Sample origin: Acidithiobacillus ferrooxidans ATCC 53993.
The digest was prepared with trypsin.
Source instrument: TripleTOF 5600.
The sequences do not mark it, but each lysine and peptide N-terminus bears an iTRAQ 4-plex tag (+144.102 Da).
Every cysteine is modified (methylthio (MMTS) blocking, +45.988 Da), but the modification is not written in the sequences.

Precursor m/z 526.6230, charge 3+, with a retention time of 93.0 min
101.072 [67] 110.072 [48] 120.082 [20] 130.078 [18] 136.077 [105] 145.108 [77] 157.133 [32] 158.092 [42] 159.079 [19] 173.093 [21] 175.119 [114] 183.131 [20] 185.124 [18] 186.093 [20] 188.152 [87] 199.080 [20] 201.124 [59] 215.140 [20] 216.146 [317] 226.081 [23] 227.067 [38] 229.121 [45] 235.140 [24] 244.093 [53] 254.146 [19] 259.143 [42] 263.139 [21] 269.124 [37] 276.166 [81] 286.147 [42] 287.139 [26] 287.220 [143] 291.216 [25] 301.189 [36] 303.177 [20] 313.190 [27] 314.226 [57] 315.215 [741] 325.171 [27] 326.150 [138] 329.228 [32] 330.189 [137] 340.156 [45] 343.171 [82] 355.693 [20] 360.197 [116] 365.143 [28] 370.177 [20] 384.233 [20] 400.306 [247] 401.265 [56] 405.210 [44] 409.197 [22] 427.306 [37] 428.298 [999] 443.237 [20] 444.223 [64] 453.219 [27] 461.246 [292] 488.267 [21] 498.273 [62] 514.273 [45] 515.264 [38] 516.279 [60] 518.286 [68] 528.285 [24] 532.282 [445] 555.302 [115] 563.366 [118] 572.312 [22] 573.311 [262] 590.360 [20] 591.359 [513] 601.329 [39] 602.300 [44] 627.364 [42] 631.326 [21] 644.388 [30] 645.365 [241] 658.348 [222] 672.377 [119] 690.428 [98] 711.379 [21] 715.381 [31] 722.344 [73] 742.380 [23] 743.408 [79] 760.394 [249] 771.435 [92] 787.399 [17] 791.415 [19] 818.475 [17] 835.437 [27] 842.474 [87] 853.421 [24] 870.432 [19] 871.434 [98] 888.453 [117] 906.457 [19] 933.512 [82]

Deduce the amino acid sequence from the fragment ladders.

A neutral mass of 1576.847 Da follows from the precursor at m/z 526.6230 with charge 3+.

Take water plus a proton (19.018) as the start and read the y series from the C-terminus:
y1 175.119: +156.101 = R
y2 303.177: +128.058 = Q
y3 360.197: +57.020 = G
y4 461.246: +101.049 = T
y5 532.282: +71.036 = A
y6 645.365: +113.083 = L/I
y7 760.394: +115.029 = D
y8 888.453: +128.059 = Q
Intact peptide (MH+) less the final y ion: 689.40 = unidentified residues

b fragments, read from the N-terminus, starting with one proton (1.007):
b1 216.146: +215.139 = A with the terminal +144.10
b2 315.215: +99.069 = V
b3 428.298: +113.083 = L/I
b4 591.359: +163.061 = Y
b5 690.428: +99.069 = V
b7 933.512: +243.084 = a gap, perhaps D + Q, or E + N, or G + W

AVIYVQDLATGQR, calculated mass 1576.869 Da, is the peptide that was matched. The mass differences alone cannot distinguish L from I.

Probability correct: 0.99
Explained peaks: imm(Q) (101.072); imm(Y) (136.077); intact tag (145.108); y(1)-NH3 (158.092); internal AT (173.093); y(1) (175.119); a(1) (188.152); b(1) (216.146); internal QD (244.093); internal YV (263.139); y(2)-NH3 (286.147); a(2) (287.220); y(2) (303.177); b(2) (315.215); y(3)-NH3 (343.171); y(3) (360.197); a(3) (400.306); b(3) (428.298); y(4)-H2O (443.237); y(4)-NH3 (444.223); y(4) (461.246); y(5)-H2O (514.273); y(5) (532.282); a(4) (563.366); b(4) (591.359); y(6)-H2O (627.364); y(6) (645.365); b(5) (690.428); y(7)-H2O (742.380); y(7) (760.394); y(8)-H2O (870.432); y(8)-NH3 (871.434); y(8) (888.453); b(7) (933.512)